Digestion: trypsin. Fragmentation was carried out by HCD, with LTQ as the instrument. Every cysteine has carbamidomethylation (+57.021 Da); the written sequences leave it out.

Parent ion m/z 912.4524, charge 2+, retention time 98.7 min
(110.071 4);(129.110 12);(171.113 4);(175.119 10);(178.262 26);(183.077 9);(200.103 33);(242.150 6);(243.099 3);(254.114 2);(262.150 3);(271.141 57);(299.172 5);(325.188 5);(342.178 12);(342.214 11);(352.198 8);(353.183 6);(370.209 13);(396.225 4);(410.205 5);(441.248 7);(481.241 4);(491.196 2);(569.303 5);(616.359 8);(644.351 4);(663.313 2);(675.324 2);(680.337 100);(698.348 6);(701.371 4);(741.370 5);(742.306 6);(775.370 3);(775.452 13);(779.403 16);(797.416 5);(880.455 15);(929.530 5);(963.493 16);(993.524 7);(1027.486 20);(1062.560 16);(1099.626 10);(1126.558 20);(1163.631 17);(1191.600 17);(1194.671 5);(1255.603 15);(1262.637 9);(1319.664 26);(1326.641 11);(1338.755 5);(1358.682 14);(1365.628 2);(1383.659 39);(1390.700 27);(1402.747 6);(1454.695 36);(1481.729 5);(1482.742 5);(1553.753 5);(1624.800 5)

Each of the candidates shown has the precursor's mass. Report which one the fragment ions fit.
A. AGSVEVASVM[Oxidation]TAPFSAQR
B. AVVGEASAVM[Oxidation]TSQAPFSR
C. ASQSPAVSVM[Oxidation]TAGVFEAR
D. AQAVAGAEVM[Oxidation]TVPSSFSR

Option: D; peptide: AQAVAGAEVM[Oxidation]TVPSSFSR.

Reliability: confident
Peak labels: int(AV) = 171.11; y1 = 175.12; b2-NH3 = 183.08; b2 = 200.10; int(AVA) = 242.15; b3-NH3 = 254.11; y2 = 262.15; b3 = 271.14; int(QAV) = 299.17; a4 = 342.21; b4-H2O = 352.20; b4-NH3 = 353.18; b4 = 370.21; b5 = 441.25; b6-NH3 = 481.24; b7 = 569.30; y6-NH3 = 663.31; y6 = 680.34; b8 = 698.35; y7 = 779.40; b9 = 797.42; y8 = 880.46; y9-CH4SO = 963.49; y9 = 1027.49; y10-CH4SO = 1062.56; y10 = 1126.56; y11-CH4SO = 1191.60; y11 = 1255.60; y12-CH4SO = 1262.64; y13-CH4SO = 1319.66; y12 = 1326.64; y13 = 1383.66; y14-CH4SO = 1390.70; y14 = 1454.70; y15 = 1553.75; y16 = 1624.80